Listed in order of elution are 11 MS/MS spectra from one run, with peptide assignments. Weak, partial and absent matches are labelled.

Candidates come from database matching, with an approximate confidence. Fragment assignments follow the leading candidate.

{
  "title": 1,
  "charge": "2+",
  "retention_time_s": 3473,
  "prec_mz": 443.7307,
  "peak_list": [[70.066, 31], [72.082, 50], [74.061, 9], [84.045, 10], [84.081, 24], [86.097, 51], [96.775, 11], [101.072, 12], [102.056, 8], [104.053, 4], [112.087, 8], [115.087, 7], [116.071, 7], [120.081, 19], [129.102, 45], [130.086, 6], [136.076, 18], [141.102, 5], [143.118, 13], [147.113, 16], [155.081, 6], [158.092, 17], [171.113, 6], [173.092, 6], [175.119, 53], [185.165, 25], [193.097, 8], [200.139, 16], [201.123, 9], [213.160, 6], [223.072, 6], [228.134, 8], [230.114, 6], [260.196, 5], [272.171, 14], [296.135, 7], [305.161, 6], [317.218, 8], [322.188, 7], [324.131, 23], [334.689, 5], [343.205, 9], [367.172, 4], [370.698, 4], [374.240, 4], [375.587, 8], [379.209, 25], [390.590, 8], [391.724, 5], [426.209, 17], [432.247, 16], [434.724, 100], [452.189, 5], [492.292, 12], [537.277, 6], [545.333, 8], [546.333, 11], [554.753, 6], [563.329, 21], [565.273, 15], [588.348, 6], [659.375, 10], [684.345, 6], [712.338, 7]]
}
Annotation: 175.119 [y(1) +R], 322.188 [y(2) +F], 492.292 [y(4) +GL], 563.329 [y(5) +A], 379.209 [y(6) 2+ +H[Carbamidomethyl]], 324.131 [b(2) +EH[Carbamidomethyl]], 452.189 [b(4) +AG], 565.273 [b(5) +L], 712.338 [b(6) +F], 158.092 [y(1)-NH3], 305.161 [y(2)-NH3], 370.698 [y(6)-NH3 2+], 102.056 [a(1)], 296.135 [a(2)], 367.172 [a(3)], 537.277 [a(5)], 684.345 [a(6)], 434.724 [parent-H2O 2+], 143.118 [int. GL-CO], 171.113 [int. GL], 84.045 [immonium E-H2O], 86.097 [immonium L/I], 112.087 [immonium R-NH3], 120.081 [immonium F]
Matches:
* EH[Carbamidomethyl]AGLFR (weak)

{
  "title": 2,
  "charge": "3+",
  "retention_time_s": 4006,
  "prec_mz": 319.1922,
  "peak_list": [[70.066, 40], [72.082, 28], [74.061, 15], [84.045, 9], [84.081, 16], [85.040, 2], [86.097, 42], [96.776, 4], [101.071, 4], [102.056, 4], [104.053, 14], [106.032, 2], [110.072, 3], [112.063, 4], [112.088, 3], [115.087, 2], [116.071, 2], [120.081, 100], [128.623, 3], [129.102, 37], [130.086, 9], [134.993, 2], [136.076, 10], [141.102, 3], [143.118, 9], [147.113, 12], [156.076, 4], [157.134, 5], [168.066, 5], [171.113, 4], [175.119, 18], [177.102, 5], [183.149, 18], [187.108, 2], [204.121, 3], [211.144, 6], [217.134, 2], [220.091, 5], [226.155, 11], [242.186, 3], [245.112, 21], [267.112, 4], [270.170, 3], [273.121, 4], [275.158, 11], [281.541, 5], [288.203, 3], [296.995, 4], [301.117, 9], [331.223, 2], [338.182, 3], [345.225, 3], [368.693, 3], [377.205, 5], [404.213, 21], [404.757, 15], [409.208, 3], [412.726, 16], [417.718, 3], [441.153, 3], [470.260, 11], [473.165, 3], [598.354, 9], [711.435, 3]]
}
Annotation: 245.112 [y(2) +PE], 187.108 [y(3) 2+ +K], 470.260 [y(4) +P], 598.354 [y(5) +K], 711.435 [y(6) +L], 270.170 [y(7) 3+ +P], 404.757 [b(7) 2+], 217.134 [a(2)], 70.066 [immonium P], 84.045 [immonium E-H2O], 84.081 [immonium K-NH3], 86.097 [immonium L/I], 102.056 [immonium E], 120.081 [immonium F]
Matches:
* FPLKPKPE (moderate)

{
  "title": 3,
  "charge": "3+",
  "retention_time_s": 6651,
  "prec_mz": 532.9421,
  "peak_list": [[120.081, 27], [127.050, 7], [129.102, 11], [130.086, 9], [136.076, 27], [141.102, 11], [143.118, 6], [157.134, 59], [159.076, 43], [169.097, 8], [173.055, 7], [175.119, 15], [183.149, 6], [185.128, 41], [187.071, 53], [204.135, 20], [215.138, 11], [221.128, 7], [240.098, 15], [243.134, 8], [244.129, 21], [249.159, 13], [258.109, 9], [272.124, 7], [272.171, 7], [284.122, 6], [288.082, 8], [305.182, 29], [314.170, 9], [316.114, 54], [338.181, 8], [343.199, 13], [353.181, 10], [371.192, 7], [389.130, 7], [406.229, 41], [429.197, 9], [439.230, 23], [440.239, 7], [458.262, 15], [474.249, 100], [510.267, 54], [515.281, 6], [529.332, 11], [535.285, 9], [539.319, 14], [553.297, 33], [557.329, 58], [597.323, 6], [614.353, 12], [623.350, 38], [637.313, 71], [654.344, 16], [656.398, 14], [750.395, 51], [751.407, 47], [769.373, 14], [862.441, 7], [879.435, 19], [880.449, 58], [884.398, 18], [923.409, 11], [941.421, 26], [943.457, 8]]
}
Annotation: no ion series assigned
Matches: unidentified

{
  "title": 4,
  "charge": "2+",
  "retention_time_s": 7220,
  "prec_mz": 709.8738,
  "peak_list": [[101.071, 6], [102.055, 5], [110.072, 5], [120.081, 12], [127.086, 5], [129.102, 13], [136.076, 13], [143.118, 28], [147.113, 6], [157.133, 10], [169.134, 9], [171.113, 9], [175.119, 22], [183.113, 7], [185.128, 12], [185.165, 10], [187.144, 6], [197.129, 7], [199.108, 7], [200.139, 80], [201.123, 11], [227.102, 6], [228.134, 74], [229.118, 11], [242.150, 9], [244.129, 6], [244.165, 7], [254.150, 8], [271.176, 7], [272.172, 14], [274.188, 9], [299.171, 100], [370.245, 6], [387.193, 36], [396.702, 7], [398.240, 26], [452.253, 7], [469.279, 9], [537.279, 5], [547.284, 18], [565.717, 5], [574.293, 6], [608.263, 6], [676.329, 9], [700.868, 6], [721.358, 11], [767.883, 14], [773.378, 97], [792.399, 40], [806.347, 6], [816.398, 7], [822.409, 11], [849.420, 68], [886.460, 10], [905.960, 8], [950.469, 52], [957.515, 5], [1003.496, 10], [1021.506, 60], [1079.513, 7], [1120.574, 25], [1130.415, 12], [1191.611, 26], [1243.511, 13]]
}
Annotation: 175.119 [y(1) +R], 792.399 [y(8)], 396.702 [y(8) 2+], 849.420 [y(9) +G], 950.469 [y(10) +T], 1021.506 [y(11) +A], 1120.574 [y(12) +V], 1191.611 [y(13) +A], 228.134 [b(2) +[Carbamidomethyl]-GL], 299.171 [b(3) +A], 398.240 [b(4) +V], 469.279 [b(5) +A], 1003.496 [y(11)-H2O], 200.139 [a(2)], 271.176 [a(3)], 370.245 [a(4)], 700.868 [parent-H2O 2+], 143.118 [int. AV-CO], 157.133 [int. LA-CO], 171.113 [int. AV], 185.128 [int. LA], 242.150 [int. AVA], 120.081 [immonium F]
Matches:
* [Carbamidomethyl]-GLAVATGPGGFTGTR (moderate)

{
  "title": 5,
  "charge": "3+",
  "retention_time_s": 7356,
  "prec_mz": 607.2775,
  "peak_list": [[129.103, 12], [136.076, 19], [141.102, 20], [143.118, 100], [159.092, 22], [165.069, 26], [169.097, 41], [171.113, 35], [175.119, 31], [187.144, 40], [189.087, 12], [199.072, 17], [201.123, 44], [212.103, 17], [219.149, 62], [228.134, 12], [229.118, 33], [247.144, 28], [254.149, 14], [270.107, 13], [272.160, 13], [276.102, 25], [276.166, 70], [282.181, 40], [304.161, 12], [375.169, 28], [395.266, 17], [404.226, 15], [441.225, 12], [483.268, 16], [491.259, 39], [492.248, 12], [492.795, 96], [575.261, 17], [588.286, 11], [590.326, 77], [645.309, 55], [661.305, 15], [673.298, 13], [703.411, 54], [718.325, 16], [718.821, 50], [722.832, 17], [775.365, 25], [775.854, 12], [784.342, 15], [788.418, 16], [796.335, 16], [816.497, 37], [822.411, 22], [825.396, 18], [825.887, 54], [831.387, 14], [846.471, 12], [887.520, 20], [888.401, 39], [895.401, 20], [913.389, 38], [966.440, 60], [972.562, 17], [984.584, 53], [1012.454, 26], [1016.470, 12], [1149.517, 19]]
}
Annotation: 175.119 [y(1) +R], 304.161 [y(2) +E], 441.225 [y(3) +H], 588.286 [y(4) +F], 645.309 [y(5) +G], 831.387 [y(6) +W], 888.401 [y(7) +G], 1016.470 [y(8) +Q], 673.298 [y(11) 2+ +EAE], 722.832 [y(12) 2+ +V], 276.102 [b(2) +M[Oxidation]Q], 375.169 [b(3) +V], 212.103 [b(2)-CH4SO], 159.092 [immonium W]
Matches:
* M[Oxidation]QVVEAEQGWGFHER at M+1 (very strong)
Modified residues: oxidation on M1
Molecular formula: C79H115N23O25S
Cleavages seen: 11 of 14
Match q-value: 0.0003

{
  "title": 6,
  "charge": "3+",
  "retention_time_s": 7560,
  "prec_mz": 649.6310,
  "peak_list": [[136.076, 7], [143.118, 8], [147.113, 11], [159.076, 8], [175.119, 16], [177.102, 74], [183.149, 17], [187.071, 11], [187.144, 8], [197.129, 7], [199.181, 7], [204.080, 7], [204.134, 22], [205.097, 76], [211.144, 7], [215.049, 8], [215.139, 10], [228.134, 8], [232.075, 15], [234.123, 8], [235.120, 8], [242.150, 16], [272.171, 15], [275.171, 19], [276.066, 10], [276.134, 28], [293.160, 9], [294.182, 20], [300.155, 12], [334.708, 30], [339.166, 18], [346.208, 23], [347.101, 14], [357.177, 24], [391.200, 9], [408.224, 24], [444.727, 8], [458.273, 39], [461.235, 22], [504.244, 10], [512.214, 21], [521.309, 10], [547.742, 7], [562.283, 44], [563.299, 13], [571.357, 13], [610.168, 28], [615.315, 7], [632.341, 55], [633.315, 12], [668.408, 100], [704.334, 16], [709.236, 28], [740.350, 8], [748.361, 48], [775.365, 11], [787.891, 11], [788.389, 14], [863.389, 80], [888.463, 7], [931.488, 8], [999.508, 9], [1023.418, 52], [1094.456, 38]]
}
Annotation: 175.119 [y(1) +R], 272.171 [y(2) +P], 458.273 [y(4) +SV], 571.357 [y(5) +I], 668.408 [y(6) +P], 334.708 [y(6) 2+], 242.150 [b(2) +IQ], 610.168 [b(5) +AE[Cation:Fe]D], 709.236 [b(6) +V], 339.166 [int. VEQ-H2O], 357.177 [int. VEQ]
Matches:
* IQAEDVEQAGGQPISVPR plus an iron(III) ion in place of three protons (+52.911 Da), site not determined (weak)

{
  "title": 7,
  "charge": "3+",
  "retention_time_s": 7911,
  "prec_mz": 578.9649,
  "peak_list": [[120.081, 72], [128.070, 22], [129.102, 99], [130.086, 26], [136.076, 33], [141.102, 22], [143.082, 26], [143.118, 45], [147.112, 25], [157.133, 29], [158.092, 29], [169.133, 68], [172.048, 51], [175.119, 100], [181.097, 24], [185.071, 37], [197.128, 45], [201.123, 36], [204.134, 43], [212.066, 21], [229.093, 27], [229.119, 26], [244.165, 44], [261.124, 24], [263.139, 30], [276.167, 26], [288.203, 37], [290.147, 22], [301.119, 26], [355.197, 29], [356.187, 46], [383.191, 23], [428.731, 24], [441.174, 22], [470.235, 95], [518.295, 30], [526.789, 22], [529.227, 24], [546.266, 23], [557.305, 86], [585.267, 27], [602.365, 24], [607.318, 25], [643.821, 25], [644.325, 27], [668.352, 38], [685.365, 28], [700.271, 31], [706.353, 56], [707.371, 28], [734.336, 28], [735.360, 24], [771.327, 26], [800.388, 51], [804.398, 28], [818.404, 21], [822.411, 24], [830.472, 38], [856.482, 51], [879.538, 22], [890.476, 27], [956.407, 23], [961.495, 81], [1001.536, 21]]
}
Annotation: 175.119 [y(1) +R], 290.147 [y(2) +D], 557.305 [y(5) +GPL], 685.365 [y(6) +Q], 800.388 [y(7) +D], 607.318 [b(5)], 822.411 [b(7) +QS], 158.092 [y(1)-NH3], 804.398 [b(7)-H2O], 143.118 [a(1)]
Matches:
* [Carbamidomethyl]-IHGLEQSLDQGPLDR (weak)
* IH[Carbamidomethyl]GLEQSLDQGPLDR (very weak)
* IHGLE[Carbamidomethyl]QSLDQGPLDR (very weak)

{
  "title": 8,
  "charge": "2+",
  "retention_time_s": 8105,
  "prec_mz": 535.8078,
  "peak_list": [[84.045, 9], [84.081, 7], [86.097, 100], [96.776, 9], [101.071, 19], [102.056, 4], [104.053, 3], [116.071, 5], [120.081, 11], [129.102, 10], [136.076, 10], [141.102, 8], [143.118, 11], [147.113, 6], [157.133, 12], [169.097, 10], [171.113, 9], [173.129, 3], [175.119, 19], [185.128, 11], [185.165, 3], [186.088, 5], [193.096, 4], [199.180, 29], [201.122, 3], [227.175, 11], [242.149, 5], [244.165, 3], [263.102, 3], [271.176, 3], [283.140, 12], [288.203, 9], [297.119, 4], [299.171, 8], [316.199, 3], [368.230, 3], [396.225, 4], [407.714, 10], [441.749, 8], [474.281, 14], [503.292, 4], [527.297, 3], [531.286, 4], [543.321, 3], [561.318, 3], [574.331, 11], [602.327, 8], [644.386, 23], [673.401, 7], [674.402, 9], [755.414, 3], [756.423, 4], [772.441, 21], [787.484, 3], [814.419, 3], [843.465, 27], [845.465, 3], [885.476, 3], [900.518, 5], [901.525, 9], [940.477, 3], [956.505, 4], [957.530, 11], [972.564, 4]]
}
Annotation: 175.119 [y(1) +R], 288.203 [y(2) +I], 474.281 [y(3) +W], 644.386 [y(5) +GL], 772.441 [y(6) +Q], 957.530 [y(8) +GQ], 171.113 [b(2) +LG], 299.171 [b(3) +Q], 755.414 [y(6)-NH3], 143.118 [a(2)], 271.176 [a(3)], 527.297 [parent-NH3 2+], 84.045 [immonium Q-NH3], 86.097 [immonium L/I], 101.071 [immonium Q]
Matches:
* LGQQGLWIR (very strong)
Modified residues: none
Molecular formula: C49H79N15O12
Cleavages seen: 7 of 8
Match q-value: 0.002

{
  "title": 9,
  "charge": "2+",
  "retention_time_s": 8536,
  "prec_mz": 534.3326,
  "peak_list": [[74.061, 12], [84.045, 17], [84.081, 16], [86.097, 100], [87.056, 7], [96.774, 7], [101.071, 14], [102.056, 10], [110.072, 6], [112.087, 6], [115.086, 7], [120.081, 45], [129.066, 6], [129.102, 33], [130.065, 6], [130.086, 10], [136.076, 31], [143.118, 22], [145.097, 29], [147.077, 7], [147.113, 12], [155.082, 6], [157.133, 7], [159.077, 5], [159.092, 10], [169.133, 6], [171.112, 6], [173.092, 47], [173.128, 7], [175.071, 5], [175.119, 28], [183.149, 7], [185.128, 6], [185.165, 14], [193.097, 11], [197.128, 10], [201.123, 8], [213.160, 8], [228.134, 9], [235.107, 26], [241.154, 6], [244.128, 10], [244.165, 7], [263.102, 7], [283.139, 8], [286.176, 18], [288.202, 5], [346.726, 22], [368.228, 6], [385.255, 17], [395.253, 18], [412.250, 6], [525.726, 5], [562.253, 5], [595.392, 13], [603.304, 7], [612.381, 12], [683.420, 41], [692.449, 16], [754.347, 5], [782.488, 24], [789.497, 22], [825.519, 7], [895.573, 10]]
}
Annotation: 175.119 [y(1) +R], 288.202 [y(2) +I], 385.255 [y(3) +P], 612.381 [y(5) +NL], 782.488 [y(7) +VA], 895.573 [y(8) +L], 173.092 [b(2) +TA], 286.176 [b(3) +L], 368.228 [y(3)-NH3], 155.082 [b(2)-H2O], 74.061 [a(1)], 145.097 [a(2)], 86.097 [immonium L/I], 87.056 [immonium N], 112.087 [immonium R-NH3]
Matches:
* TALVANLPIR (very strong)
Modified residues: none
Molecular formula: C48H86N14O13
Cleavages seen: 6 of 9
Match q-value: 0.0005

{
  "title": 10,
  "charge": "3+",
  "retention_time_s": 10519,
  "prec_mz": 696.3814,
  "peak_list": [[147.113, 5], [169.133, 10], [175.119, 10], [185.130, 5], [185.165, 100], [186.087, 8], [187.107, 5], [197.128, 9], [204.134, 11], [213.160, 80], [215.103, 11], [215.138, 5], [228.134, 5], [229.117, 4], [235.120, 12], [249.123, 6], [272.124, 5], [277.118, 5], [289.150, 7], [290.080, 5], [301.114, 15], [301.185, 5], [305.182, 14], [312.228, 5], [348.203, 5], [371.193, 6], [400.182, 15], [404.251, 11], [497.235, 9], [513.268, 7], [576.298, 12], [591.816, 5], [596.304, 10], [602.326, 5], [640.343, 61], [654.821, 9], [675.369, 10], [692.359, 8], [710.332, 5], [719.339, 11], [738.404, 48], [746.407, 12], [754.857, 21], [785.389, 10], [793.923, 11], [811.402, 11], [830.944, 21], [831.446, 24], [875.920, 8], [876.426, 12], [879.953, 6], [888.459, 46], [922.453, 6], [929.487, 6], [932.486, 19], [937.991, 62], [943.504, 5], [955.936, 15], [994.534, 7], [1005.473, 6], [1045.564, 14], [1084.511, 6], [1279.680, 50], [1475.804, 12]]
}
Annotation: 147.113 [y(1) +K], 204.134 [y(2) +G], 305.182 [y(3) +T], 404.251 [y(4) +V], 576.298 [y(6) +GD], 675.369 [y(7) +V], 746.407 [y(8) +A], 932.486 [y(9) +W], 1045.564 [y(10) +L], 591.816 [y(11) 2+ +H], 1279.680 [y(12) +P], 640.343 [y(12) 2+], 1475.804 [y(14) +PV], 738.404 [y(14) 2+], 830.944 [y(16) 2+ +GQ], 888.459 [y(17) 2+ +N[Deamidated]], 937.991 [y(18) 2+ +V], 994.534 [y(19) 2+ +L], 213.160 [b(2) +VL], 312.228 [b(3) +V], 187.107 [y(2)-NH3], 793.923 [y(15)-NH3 2+], 692.359 [b(7)-NH3], 185.165 [a(2)], 169.133 [int. PV-CO], 186.087 [int. GQ], 197.128 [int. PV], 215.103 [int. VN[Deamidated]], 228.134 [int. AVG], 235.120 [int. PH], 272.124 [int. VN[Deamidated]G], 301.114 [int. N[Deamidated]GQ], 348.203 [int. PHL], 371.193 [int. VGDV], 400.182 [int. VN[Deamidated]GQ], 831.446 [y(16) 2+ isotope]
Matches:
* VLVN[Deamidated]GQPVPHLWAVGDVTGK (very strong)
Modified residues: deamidation on N4
Molecular formula: C96H151N25O27
Cleavages seen: 16 of 19

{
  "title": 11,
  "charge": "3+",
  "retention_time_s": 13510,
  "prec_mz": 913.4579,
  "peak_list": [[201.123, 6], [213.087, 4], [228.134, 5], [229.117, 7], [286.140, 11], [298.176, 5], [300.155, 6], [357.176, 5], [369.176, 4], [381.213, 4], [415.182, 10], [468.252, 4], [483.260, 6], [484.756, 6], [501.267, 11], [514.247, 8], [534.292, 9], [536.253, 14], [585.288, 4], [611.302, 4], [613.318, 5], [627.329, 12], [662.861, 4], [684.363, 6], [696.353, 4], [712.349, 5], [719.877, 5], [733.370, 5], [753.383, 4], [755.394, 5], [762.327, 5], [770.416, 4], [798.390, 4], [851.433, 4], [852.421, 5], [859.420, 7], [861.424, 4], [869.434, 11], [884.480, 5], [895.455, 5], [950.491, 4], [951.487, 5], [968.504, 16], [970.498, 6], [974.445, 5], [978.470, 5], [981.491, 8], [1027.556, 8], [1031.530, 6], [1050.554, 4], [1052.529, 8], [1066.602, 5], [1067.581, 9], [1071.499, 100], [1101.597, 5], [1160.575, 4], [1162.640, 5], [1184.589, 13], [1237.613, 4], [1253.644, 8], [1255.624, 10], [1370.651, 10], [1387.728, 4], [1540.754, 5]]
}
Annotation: 381.213 [y(3) +AYK], 611.302 [y(5) +TE], 712.349 [y(6) +T], 859.420 [y(7) +F], 974.445 [y(8) +D], 1071.499 [y(9) +P], 536.253 [y(9) 2+], 1184.589 [y(10) +L], 1255.624 [y(11) +A], 1370.651 [y(12) +D], 1540.754 [y(14) +GL], 501.267 [b(5)], 798.390 [b(8) +PEA], 869.434 [b(9) +A], 968.504 [b(10) +V], 1067.581 [b(11) +V], 1253.644 [b(13) +EG], 1237.613 [y(11)-H2O], 733.370 [y(13)-H2O 2+], 298.176 [b(3)-H2O], 483.260 [b(5)-H2O], 851.433 [b(9)-H2O], 950.491 [b(10)-H2O], 951.487 [b(10)-NH3], 1050.554 [b(11)-NH3], 201.123 [int. VE-CO], 213.087 [int. PD], 228.134 [int. LN], 229.117 [int. VE], 286.140 [int. VEG], 300.155 [int. EGL], 357.176 [int. GLDA], 369.176 [int. APEA], 415.182 [int. EGLD]
Matches:
* TTLNAPEAAVVEGLDALPDFTTEAYK at M+2 (very strong)
Modified residues: none
Molecular formula: C122H190N28O43
Cleavages seen: 16 of 25
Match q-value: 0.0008

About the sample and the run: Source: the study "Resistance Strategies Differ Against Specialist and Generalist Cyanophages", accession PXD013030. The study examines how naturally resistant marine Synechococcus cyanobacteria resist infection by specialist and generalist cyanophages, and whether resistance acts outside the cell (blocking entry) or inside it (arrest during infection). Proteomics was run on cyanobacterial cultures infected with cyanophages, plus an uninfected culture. Conditions of this sample: organism: Synechococcus; treatment: cyanophage infection. The proteins underwent trypsin digestion. Instrument used: Q Exactive. Fragmentation used: HCD.